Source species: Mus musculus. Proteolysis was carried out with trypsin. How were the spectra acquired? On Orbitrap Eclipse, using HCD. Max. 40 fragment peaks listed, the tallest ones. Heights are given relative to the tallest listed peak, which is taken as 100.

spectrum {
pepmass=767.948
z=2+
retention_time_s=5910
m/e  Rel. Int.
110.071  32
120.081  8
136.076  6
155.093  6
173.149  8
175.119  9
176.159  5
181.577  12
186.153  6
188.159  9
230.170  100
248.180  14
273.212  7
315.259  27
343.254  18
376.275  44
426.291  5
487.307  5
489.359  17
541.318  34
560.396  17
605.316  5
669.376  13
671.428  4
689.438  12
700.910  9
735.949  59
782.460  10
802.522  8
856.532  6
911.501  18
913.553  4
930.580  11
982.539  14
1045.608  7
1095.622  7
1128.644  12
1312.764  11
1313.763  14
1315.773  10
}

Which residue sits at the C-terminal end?
Lysine, K.

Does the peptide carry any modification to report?
Yes - a TMT 6/10/11-plex tag on the N-terminus, oxidation on M2 and a TMT 6/10/11-plex tag on K9.

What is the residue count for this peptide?
A total of 9 residues.

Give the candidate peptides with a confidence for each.
[+229.1629]-LM[+15.9949]DQLEALK[+229.1629]
Match probability: 99%

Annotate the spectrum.
376.275 y1, 489.359 y2, 560.396 y3, 689.438 y4, 802.522 y5, 930.580 y6, 1045.608 y7, 343.254 b1, 605.316 b3, 671.428 y4-H2O, 913.553 y6-NH3, 1128.644 y8-CH4SO, 426.291 b2-CH4SO, 541.318 b3-CH4SO, 669.376 b4-CH4SO, 782.460 b5-CH4SO, 911.501 b6-CH4SO, 982.539 b7-CH4SO, 1095.622 b8-CH4SO, 315.259 a1, 735.949 prec-CH4SO^2, 230.170 whole tag

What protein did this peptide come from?
Vacuolar protein sorting-associated protein VTA1 homolog (Vta1, Q9CR26), residues 63 to 71.

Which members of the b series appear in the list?
b1 and b3.

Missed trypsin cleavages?
It has none.

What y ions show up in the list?
y1, y2, y3, y4, y5, y6 and y7.